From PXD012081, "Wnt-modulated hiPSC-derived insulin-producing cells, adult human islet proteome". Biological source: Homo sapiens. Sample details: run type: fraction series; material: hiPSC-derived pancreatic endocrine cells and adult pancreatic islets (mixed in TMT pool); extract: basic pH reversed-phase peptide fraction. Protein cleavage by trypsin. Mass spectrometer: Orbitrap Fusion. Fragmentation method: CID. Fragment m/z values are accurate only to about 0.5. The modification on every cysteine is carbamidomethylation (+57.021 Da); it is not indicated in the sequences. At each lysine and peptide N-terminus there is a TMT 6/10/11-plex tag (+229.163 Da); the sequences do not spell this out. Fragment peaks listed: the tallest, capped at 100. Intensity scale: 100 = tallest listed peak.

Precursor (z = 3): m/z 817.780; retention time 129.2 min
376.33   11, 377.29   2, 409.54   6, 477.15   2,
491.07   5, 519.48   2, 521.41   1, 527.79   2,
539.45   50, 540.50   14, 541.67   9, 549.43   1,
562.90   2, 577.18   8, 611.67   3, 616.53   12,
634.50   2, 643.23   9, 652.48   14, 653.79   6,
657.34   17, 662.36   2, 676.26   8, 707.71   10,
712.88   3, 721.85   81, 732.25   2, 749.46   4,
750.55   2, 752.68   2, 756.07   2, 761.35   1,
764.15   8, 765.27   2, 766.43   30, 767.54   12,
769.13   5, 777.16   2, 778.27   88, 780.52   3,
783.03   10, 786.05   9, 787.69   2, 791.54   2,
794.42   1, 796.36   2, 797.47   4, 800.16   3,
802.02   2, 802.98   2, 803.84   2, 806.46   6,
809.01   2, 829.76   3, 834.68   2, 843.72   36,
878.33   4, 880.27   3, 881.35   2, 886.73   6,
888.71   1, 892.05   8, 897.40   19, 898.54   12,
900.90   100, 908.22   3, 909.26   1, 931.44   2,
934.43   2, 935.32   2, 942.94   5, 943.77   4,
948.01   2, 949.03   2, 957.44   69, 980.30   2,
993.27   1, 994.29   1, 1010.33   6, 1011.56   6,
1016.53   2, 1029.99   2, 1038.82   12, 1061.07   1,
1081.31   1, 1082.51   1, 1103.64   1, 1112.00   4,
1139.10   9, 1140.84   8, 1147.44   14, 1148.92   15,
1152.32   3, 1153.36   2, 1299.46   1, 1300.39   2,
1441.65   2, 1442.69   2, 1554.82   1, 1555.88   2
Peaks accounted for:
| m/z | ion |
|---|---|
| 900.90 | b11 2+ |
| 778.27 | b9 2+ |
| 721.85 | b8 2+ |
| 957.44 | b12 2+ |
| 539.45 | y2 |
| 843.72 | b10 2+ |
| 766.43 | y4 |
| 897.40 | y5 |
| 657.34 | b7 2+ |
| 652.48 | y3 |
| 540.50 | y2 iso1 |
| 898.54 | y5 iso1 |
| 767.54 | y4 iso1 |
| 1038.82 | b13 2+ |
| 376.33 | y1 |
| 707.71 | y13 3+ |
| 577.18 | b6 2+ |
| 409.54 | b3 2+ |
| 491.07 | b4 2+ |
| 749.46 | y4-NH3 |
| 377.29 | y1 iso1 |
| 750.55 | y4-NH3 iso1 |
Interpretation: TKEYTACELMNIYK
How sure: near certain
Modifications: only the fixed ones
Formula: C101[13C]12H182N21[15N]3O31S2
Theoretical neutral mass: 2450.3158 Da
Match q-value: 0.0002
Protein match: Phenylalanine--tRNA ligase beta subunit (FARSB, Q9NSD9)
Residues: 189-202
Neutral mass: 2450.318 Da
Order not shown by the fragments: K2-E3, T5-A6